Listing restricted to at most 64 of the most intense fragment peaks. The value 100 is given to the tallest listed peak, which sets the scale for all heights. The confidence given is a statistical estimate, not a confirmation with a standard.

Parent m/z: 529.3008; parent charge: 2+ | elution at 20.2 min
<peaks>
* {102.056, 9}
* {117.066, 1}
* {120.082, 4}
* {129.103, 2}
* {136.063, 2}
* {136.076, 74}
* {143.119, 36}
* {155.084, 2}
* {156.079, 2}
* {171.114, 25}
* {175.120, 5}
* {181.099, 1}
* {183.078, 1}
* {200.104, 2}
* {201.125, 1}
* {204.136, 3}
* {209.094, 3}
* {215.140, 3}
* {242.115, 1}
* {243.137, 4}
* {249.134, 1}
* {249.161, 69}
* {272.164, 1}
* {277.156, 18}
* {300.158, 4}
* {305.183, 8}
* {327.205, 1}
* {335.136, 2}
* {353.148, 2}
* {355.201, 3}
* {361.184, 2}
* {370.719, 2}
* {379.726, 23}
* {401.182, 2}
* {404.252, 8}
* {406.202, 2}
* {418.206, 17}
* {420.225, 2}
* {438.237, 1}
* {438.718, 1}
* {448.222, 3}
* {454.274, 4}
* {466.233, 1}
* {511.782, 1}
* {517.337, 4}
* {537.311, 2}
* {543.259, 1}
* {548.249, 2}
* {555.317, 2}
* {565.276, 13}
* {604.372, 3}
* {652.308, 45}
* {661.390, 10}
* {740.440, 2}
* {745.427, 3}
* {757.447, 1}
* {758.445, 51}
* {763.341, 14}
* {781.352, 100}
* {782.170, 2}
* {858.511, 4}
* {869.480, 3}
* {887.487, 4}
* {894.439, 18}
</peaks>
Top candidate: GLEPGSIVTGK
Posterior probability: 99%
Modified residues: none
Theoretical neutral mass: 1056.5815 Da
Error: +5.2 ppm
Explained intensity: 32%
Cleavages seen: 8 of 10
Protein match: NAD(P)-dependent iron-only hydrogenase catalytic subunit (SAMN02745219_01250, A0A1M6EME0)
Specificity: one end was not made by the enzyme
Stretches of unproven order: G1-L2, G10-K11
Assignments: 102.056 is immonium E, 129.103 is y1-18, 143.119 is a2, 171.114 is b2, 204.136 is y2, 242.115 is int. PGS, 272.164 is a3, 300.158 is b3, 305.183 is y3, 355.201 is int. PGSI, 370.719 is y8-18(2+), 379.726 is y8(2+), 404.252 is y4, 517.337 is y5, 555.317 is int. PGSIVT, 604.372 is y6, 661.390 is y7, 740.440 is y8-18, 758.445 is y8, 869.480 is y9-18, 887.487 is y9

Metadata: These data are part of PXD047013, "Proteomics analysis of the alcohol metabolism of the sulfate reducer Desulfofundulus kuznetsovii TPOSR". Taxonomy: Desulfofundulus sp. TPOSR. Sample details: strain: TPOSR (DSM 110707); genome: GCF_011393055.1; material: cells; treatment: methanol (20 mM) as electron donor; time: mid-exponential phase. Digestion was done with trypsin. MS2 spectra: HCD, acquired on Orbitrap Exploris 480.